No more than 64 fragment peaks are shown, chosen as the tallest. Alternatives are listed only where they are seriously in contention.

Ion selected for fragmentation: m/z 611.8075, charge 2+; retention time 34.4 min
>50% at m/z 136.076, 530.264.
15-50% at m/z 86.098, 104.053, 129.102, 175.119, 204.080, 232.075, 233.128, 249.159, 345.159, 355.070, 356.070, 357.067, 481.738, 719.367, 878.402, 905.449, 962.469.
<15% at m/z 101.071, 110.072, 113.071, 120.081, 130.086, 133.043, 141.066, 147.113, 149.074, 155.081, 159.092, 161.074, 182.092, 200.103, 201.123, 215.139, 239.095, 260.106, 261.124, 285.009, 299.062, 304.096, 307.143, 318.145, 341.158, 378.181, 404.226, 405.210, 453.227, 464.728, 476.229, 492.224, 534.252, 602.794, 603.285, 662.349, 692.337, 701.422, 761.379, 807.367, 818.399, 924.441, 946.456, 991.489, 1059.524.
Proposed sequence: YLQGEDLATGR 0.99
Modified residues: none
Molecular formula: C52H83N15O19
Monoisotopic mass: 1221.5990 Da
Bond coverage: 5 of 10
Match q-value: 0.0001
Source protein: 4Fe-4S ferredoxin, iron-sulfur binding protein (Moth_1194, Q2RJ81)
Position in protein: 562-572
Organism: Moorella thermoacetica
Precursor neutral mass: 1221.600 Da
Assigned peaks: Imm-L/I at 86.098, Imm-Q at 101.071, Imm-Y at 136.076, y(1) at 175.119, a(2) at 249.159, y(4) at 404.226, b(3) at 405.210, y(9)-H2O^2 at 464.728, precursor-H2O^2 at 602.794, precursor-NH3^2 at 603.285, y(7) at 761.379, y(8) at 818.399, y(9) at 946.456

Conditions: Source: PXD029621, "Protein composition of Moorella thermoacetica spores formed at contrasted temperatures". The sample derives from Moorella thermoacetica ATCC 39073. Recorded for this sample: strain: ATCC 39073; material: spores; treatment: sporulation at 55 °C; medium: meat liver agar; extract: total spore protein extract. Proteins were proteolysed with trypsin. Measured on Exactive Plus (HCD).